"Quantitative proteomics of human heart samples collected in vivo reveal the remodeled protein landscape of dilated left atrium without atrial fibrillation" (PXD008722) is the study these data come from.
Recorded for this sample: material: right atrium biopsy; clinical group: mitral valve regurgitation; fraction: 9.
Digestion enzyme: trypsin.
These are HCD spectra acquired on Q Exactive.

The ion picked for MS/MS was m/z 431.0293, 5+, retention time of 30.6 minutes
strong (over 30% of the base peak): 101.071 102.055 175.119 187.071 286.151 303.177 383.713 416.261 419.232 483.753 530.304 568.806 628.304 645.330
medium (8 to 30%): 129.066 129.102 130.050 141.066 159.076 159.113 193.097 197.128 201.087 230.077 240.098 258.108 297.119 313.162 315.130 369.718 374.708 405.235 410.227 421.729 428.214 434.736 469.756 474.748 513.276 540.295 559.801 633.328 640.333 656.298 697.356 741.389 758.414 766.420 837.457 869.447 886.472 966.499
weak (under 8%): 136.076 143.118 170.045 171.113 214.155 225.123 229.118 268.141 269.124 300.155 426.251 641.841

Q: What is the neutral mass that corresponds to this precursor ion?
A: From (m/z − 1.00728) × 5 we get 2150.110 Da.

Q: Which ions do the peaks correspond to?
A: 101.07 (immonium Q) | 102.06 (immonium E) | 129.10 (b2++) | 143.12 (int VA-CO) | 159.08 (int AD-CO) | 171.11 (int VA) | 175.12 (y1) | 187.07 (int AD) | 201.09 (int AE) | 229.12 (int ID) | 230.08 (int DN) | 240.10 (int EQ-H2O) | 258.11 (int EQ) | 286.15 (y2-NH3) | 297.12 (int GEQ-H2O) | 300.16 (int VAE) | 303.18 (y2) | 315.13 (int GEQ) | 374.71 (b7-H2O++) | 383.71 (b7++) | 410.23 (b8-H2O++) | 416.26 (y3) | 419.23 (b8++) | 428.21 (int LGEQ) | 434.74 (y7-H2O++) | 474.75 (b9-H2O++) | 483.75 (b9++) | 513.28 (y4-NH3) | 530.30 (y4) | 540.30 (b10++) | 559.80 (b11-H2O++) | 568.81 (b11++) | 628.30 (y5-NH3) | 633.33 (b12++) | 645.33 (y5) | 697.36 (b13++) | 741.39 (y6-NH3) | 758.41 (y6) | 766.42 (b7) | 837.46 (b8) | 869.45 (y7-NH3) | 886.47 (y7) | 966.50 (b9)

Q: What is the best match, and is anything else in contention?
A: KKHADSVAELGEQIDNLQR, high

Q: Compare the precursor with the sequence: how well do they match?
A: Referenced to the computed m/z of 431.0289, the error is +1.0 ppm.